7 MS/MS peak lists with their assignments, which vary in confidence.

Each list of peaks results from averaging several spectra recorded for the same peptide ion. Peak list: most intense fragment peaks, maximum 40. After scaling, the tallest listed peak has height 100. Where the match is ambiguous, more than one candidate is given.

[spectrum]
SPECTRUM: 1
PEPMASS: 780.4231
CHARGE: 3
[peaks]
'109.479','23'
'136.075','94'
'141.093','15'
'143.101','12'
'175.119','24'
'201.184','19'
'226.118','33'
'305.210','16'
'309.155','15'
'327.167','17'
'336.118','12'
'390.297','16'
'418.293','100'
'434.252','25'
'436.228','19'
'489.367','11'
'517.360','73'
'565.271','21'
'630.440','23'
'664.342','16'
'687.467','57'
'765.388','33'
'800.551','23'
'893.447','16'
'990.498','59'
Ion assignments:
- y1 +R, 175.12
- y3 +NF, 436.23
- y4 +E, 565.27
- y5 +V, 664.34
- y6 +T, 765.39
- y7 +Q, 893.45
- y8 +P, 990.50
- b1 +[iTRAQ8plex]-I, 418.29
- b2 +V, 517.36
- b3 +I, 630.44
- b4 +G, 687.47
- b5 +L, 800.55
- a1, 390.30
- a2, 489.37
- int(PQ), 226.12
- int(PQT-H2O), 309.16
- int(PQT), 327.17
- int(YGD), 336.12
- Imm-Y, 136.08
- cleaved tag, 305.21
What it could be:
1) [iTRAQ8plex]-IVIGLYGDDVPQTVENFR	firm
Elemental formula: C99[13C]7H167N26[15N]O32 | From protein: Photosynthetic NDH subunit of lumenal location 5, chloroplastic (PNSL5, Q9ASS6) | Species: Arabidopsis thaliana

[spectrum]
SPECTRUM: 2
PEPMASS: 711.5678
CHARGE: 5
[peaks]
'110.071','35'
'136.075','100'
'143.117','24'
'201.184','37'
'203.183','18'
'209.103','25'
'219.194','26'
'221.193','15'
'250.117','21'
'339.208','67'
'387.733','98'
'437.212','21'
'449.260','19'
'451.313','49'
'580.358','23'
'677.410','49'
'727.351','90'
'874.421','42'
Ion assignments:
- y1 +K[iTRAQ8plex], 451.31
- y2 +E, 580.36
- y3 +P, 677.41
- y3++, 339.21
- y4++ +P, 387.73
- b2 +[iTRAQ8plex]-GS, 449.26
- b4 +YD, 727.35
- b5 +F, 874.42
- int(AH), 209.10
- int(HALD), 437.21
- Imm-H, 110.07
- Imm-Y, 136.08
What it could be:
1) [iTRAQ8plex]-GSYDFLGLNYYVTQYAHALDPSPPEK[iTRAQ8plex]	good
Elemental formula: C151[13C]14H241N37[15N]2O48 | From protein: Myrosinase 2 (TGG2, Q9C5C2) | Species: Arabidopsis thaliana

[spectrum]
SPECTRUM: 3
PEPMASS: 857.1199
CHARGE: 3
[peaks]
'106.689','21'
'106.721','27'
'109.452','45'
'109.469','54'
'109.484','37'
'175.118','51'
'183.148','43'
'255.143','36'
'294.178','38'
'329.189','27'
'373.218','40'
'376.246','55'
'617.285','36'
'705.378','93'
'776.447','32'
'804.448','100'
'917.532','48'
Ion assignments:
- y1 +R, 175.12
- y3 +TP, 373.22
- y5 +ED, 617.29
- b1 +[iTRAQ8plex]-A, 376.25
- b6, 705.38
- b7 +V, 804.45
- b8 +L, 917.53
- y2-NH3, 255.14
- a7, 776.45
What it could be:
1) [iTRAQ8plex]-AAGGSGVLVSPLTYIFDEDTPR	good
Elemental formula: C108[13C]7H181N28[15N]O37 | From protein: ATP phosphoribosyltransferase 1, chloroplastic (HISN1A, Q9S762) | Species: Arabidopsis thaliana

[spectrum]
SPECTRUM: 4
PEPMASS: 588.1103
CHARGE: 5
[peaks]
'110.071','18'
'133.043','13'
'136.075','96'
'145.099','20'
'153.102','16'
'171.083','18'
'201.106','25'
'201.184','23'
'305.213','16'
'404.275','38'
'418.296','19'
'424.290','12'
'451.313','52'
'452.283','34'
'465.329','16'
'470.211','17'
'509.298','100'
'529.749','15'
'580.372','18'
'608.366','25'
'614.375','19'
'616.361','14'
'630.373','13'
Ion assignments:
- y1 +K[iTRAQ8plex], 451.31
- y2 +Y, 614.38
- b2 +[iTRAQ8plex]-FG, 509.30
- b3 +V, 608.37
- a3, 580.37
- Imm-H, 110.07
- Imm-Y, 136.08
- cleaved tag, 305.21
What it could be:
1) [iTRAQ8plex]-FGVPMGYGGPHAAFLATSQEYK[iTRAQ8plex]	tentative

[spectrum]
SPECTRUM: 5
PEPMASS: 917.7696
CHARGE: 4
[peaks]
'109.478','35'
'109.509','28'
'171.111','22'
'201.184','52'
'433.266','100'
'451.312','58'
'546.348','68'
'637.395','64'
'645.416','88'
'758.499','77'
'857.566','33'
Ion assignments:
- y1 +K[iTRAQ8plex], 451.31
- y2 +W, 637.40
- b1 +[iTRAQ8plex]-Q, 433.27
- b2 +I, 546.35
- b3 +V, 645.42
- b4 +L, 758.50
- b5 +V, 857.57
- int(IG), 171.11
What it could be:
1) [iTRAQ8plex]-QIVLVGSMGGTNINHPLNSIGNANILVWK[iTRAQ8plex]	good
Elemental formula: C150[13C]14H271N45[15N]2O45S | From protein: Uncharacterized protein At2g37660, chloroplastic (At2g37660, O80934) | Species: Arabidopsis thaliana

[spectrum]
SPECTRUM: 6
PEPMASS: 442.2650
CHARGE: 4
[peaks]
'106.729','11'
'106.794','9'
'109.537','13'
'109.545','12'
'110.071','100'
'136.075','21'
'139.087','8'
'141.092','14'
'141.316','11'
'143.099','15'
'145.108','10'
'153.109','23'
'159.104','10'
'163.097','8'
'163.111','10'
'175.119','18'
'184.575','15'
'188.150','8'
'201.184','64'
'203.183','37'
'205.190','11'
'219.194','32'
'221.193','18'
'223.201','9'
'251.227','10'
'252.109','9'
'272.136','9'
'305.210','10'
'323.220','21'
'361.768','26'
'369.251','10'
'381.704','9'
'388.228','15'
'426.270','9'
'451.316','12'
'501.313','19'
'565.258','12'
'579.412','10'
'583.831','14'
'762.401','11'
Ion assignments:
- y1 +R, 175.12
- y3 +VN, 388.23
- y4 +I, 501.31
- b1++ +[iTRAQ8plex]-K[iTRAQ8plex], 369.25
- b2++ +N, 426.27
- b5++ +EEG, 583.83
- y2-NH3, 272.14
- cleaved tag, 305.21
What it could be:
1) [iTRAQ8plex]-K[iTRAQ8plex]NEEGVIVNR	good
Elemental formula: C62[13C]14H132N22[15N]2O23 | From protein: Ferredoxin--NADP reductase, leaf isozyme 2, chloroplastic (LFNR2, Q8W493) | Species: Arabidopsis thaliana

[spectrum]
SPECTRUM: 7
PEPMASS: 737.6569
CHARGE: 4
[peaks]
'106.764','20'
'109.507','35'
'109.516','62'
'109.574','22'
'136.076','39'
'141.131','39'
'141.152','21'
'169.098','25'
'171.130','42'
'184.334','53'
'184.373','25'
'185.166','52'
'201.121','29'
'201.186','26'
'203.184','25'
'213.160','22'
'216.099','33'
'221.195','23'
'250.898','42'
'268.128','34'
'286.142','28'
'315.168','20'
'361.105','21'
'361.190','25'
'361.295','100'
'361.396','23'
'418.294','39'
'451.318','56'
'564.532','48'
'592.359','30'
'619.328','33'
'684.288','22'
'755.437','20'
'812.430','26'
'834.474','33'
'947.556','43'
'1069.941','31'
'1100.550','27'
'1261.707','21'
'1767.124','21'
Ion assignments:
- y1 +K[iTRAQ8plex], 451.32
- b1 +[iTRAQ8plex]-L, 418.29
- b3 +SS, 592.36
- b4 +Y, 755.44
- b5 +G, 812.43
- b7 +C[Carbamidomethyl]Q, 1100.55
- Imm-Y, 136.08
What it could be:
1) [iTRAQ8plex]-LSSYGC[Carbamidomethyl]QITVVPSTFPAAEALK[iTRAQ8plex]	good
Elemental formula: C119[13C]14H215N31[15N]2O39S | From protein: Carbamoyl phosphate synthase small chain, chloroplastic (CARA, Q9LVW7) | Species: Arabidopsis thaliana

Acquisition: Organism: Arabidopsis thaliana. Fragmentation by HCD.